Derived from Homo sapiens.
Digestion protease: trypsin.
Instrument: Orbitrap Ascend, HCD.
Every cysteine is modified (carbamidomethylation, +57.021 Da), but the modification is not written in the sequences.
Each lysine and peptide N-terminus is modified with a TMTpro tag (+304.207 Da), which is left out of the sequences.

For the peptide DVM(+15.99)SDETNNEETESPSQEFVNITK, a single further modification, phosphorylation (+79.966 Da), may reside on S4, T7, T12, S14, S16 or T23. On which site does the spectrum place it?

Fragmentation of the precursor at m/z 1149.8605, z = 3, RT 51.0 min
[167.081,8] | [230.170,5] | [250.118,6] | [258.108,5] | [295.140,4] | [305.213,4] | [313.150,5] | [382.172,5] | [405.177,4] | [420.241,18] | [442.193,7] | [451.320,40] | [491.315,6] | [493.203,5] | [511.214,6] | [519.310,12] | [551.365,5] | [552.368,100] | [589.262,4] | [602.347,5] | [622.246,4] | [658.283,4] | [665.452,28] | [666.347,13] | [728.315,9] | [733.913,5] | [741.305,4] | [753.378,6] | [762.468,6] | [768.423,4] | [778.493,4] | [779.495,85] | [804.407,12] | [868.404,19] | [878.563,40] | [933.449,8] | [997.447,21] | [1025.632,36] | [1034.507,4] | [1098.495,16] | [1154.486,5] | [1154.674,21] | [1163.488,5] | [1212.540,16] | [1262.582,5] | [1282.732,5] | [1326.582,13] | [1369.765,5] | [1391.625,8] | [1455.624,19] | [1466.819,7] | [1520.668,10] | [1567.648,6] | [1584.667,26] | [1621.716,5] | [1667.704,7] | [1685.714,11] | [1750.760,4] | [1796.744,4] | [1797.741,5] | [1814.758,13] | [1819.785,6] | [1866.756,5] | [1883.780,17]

The site of modification is S14; the peptide is DVM(+15.99)SDETNNEETES(+79.97)PSQEFVNITK. The site that agrees with b12 at 1685.714 and b13 at 1814.758 is S14 and not T12. Ion(s) y10++ at 733.913, y9 at 1369.765 and y10 at 1466.819: match for S14, no match for S16. Ion evidence (b8 at 1212.540, b10 at 1455.624 and b11 at 1584.667) fits S14, not T7.

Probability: 99%
Peaks accounted for: 552.368 is y2; 779.495 is y4; 451.320 is y1; 878.563 is y5; 1025.632 is y6; 665.452 is y3; 1584.667 is b11; 997.447 is b6; 1154.674 is y7; 1455.624 is b10; 868.404 is b5; 420.241 is b1; 1883.780 is b14-H3PO4; 1212.540 is b8; 1098.495 is b7; 1326.582 is b9; 1814.758 is b13; 666.347 is b3; 804.407 is b5-CH4SO; 519.310 is b2; 1685.714 is b12; 1520.668 is b11-CH4SO; 1391.625 is y21++; 933.449 is b6-CH4SO; 442.193 is internal PSQE; 1466.819 is y10; 1667.704 is b12-H2O; 762.468 is y4-NH3; 491.315 is a2; 1567.648 is b11-NH3; 753.378 is b4; 1797.741 is b13-NH3; 733.913 is y10++; 258.108 is internal QE; 1262.582 is b9-CH4SO; 1282.732 is y8; 602.347 is b3-CH4SO; 1369.765 is y9; 313.150 is internal PSQ; 1621.716 is b12-CH4SO; 768.423 is y11-H3PO4++; 305.213 is cleaved tag; 405.177 is internal QEF; 1796.744 is b13-H2O; 1750.760 is b13-CH4SO; 589.262 is internal PSQEF; 295.140 is internal PSQ-H2O